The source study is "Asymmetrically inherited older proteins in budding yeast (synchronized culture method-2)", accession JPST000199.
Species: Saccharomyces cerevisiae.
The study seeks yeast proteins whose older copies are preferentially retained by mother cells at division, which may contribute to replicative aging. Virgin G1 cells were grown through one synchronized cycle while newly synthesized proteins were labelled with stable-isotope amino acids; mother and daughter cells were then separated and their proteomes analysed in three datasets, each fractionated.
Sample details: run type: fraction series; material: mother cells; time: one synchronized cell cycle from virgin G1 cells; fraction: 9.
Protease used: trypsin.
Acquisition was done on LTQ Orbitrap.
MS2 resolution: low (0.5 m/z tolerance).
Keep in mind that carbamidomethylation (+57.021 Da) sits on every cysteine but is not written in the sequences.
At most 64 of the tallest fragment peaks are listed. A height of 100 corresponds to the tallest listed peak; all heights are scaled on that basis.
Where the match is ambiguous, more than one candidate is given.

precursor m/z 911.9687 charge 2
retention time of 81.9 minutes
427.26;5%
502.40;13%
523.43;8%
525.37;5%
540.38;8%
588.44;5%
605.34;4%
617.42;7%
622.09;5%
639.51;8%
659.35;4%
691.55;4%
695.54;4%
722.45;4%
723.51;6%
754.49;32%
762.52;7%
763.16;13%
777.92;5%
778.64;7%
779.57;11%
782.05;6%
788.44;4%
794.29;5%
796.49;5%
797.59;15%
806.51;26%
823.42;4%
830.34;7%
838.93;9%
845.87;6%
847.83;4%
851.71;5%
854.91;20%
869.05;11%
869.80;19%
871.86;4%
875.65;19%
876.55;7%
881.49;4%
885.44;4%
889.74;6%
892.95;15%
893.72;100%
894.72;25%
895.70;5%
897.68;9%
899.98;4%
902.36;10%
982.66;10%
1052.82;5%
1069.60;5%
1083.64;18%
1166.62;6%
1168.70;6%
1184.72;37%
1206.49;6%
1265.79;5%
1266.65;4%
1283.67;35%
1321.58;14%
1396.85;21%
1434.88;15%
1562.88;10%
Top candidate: NPSQIVTTLDHDIQNK
Est. probability: 99%
Could also be: none found
PTMs: none
Formula: C77H127N23O28
Monoisotopic mass: 1821.9221 Da
Precursor mass error: +0.4 ppm
Share of listed intensity explained: 52%
From protein: Homoaconitase, mitochondrial (LYS4, P49367)
Residues: 77-92
Protein's organism: Saccharomyces cerevisiae
Observed mass: 1821.923 Da
Annotation: 502.40 y4; 617.42 y5; 754.49 y6; 869.80 y7; 982.66 y8; 1083.64 y9; 1184.72 y10; 1283.67 y11; 1396.85 y12; 763.16 y13++; 806.51 y14++; 854.91 y15++; 427.26 b4; 540.38 b5; 639.51 b6; 1069.60 b10; 1321.58 b12; 1434.88 b13; 1562.88 b14; 838.93 b15++; 1166.62 y10-H2O; 1265.79 y11-H2O; 797.59 y14-H2O++; 523.43 b5-NH3; 722.45 b7-H2O; 723.51 b7-NH3; 823.42 b8-H2O